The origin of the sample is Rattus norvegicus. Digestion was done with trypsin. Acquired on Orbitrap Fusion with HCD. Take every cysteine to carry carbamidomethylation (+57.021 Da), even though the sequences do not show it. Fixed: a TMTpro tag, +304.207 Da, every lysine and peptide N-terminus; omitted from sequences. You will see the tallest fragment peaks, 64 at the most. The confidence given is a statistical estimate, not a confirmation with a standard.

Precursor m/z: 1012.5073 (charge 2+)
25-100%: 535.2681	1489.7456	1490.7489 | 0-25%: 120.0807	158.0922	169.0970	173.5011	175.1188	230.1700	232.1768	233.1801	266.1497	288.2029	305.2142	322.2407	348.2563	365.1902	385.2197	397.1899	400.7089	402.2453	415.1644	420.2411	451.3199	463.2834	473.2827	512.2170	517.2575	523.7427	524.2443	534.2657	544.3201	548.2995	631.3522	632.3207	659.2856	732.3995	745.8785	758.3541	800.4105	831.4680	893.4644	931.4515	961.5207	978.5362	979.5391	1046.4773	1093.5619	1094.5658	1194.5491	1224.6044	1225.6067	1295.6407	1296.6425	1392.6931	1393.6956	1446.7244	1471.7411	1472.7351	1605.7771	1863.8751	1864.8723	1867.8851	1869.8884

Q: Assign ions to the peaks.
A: 175.1188 (y1), 288.2029 (y2), 402.2453 (y3), 473.2827 (y4), 544.3201 (y5), 631.3522 (y6), 732.3995 (y7), 831.4680 (y8), 978.5362 (y9), 1093.5619 (y10), 1224.6044 (y11), 1295.6407 (y12), 1392.6931 (y13), 1489.7456 (y14), 420.2411 (b1), 535.2681 (b2), 632.3207 (b3), 800.4105 (b5), 931.4515 (b6), 1046.4773 (b7), 158.0922 (y1-NH3), 385.2197 (y3-NH3), 1471.7411 (y14-H2O), 517.2575 (b2-H2O), 169.0970 (internal PA), 266.1497 (internal PPA), 397.1899 (internal PPAM), 415.1644 (internal PAMD), 512.2170 (internal PPAMD), 659.2856 (internal PPAMDF), 120.0807 (F immonium), 305.2142 (cleaved tag), 979.5391 (y9 13C), 1094.5658 (y10 13C), 1225.6067 (y11 13C)

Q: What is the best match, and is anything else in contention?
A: DDPPAMDFVTSAANLR - 0.99

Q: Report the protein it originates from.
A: SUMO-activating enzyme subunit 2 (Uba2, B1WC32), residues 346 to 361.

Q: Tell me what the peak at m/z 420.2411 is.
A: m/z 420.2411, ion b1, the first residue (D), charge 1+.

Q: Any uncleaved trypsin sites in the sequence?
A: None.